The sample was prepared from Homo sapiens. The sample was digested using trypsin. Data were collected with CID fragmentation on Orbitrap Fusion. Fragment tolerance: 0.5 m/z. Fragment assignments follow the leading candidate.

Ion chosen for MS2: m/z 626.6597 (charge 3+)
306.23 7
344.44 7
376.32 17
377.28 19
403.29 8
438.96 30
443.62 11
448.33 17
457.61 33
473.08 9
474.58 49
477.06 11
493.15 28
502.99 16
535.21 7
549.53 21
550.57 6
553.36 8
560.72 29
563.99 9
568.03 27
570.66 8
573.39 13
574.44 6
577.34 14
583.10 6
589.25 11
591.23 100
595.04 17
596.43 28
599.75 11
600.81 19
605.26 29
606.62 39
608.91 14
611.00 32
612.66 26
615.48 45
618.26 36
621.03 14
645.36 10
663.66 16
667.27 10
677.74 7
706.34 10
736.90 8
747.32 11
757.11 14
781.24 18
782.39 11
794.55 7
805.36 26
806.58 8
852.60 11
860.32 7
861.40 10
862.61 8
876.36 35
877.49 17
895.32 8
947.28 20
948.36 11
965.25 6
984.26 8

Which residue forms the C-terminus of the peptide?
R, that is, arginine.

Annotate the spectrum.
553.36 is y(4), 667.27 is y(5), 781.24 is y(6), 596.43 is y(10)++, 747.32 is y(13)++, 344.44 is b(4)++, 457.61 is b(6)++, 493.15 is b(7)++, 549.53 is b(8)++, 606.62 is b(9)++, 663.66 is b(10)++, 736.90 is b(11)++, 852.60 is b(13)++, 535.21 is y(4)-H2O, 573.39 is b(3)-NH3, 621.03 is precursor-H2O+++, 574.44 is b(3)-NH3 isotope, 782.39 is y(6) isotope

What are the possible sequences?
(tmt)-RGFPPEAINNFC(cam)AR (prob. 0.99)

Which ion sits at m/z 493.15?
m/z 493.15 = b(7)++; the first 7 residues (RGFPPEA), charge 2+.

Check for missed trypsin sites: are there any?
1, on the C-terminal side of R1.

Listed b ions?
b4, b6, b7, b8, b9, b10, b11 and b13.